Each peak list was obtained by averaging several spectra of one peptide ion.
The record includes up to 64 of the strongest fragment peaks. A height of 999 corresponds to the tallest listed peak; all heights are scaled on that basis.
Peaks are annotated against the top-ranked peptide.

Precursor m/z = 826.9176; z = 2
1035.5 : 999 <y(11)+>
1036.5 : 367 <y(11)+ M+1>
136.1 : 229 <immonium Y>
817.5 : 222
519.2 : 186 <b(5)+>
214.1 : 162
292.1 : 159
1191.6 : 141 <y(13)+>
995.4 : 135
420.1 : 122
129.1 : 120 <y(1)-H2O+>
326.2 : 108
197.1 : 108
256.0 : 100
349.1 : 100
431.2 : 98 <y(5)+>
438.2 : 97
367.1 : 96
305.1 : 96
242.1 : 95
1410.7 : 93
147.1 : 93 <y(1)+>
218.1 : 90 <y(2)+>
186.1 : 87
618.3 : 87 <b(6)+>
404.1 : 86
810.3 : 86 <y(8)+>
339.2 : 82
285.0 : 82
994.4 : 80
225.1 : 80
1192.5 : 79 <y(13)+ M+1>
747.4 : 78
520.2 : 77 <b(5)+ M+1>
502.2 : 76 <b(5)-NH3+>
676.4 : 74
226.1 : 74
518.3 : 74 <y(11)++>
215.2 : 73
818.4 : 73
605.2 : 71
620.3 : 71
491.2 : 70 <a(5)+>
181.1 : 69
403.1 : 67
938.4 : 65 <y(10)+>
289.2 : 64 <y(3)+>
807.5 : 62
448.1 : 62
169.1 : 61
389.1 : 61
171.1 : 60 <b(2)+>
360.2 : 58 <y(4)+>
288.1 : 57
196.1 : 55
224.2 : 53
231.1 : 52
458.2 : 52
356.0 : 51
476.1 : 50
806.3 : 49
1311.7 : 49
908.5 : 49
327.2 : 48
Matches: {"VAYQGVPGAYSEAAAAK": "near certain"}
Modified residues: none; Molecular formula: C74H113N19O24; Calculated monoisotopic mass: 1651.8206 Da; Explained intensity: 46%

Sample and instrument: Sample organism: Zea mays. MS2 fragmentation method: HCD. Fragment m/z values are accurate only to about 0.5.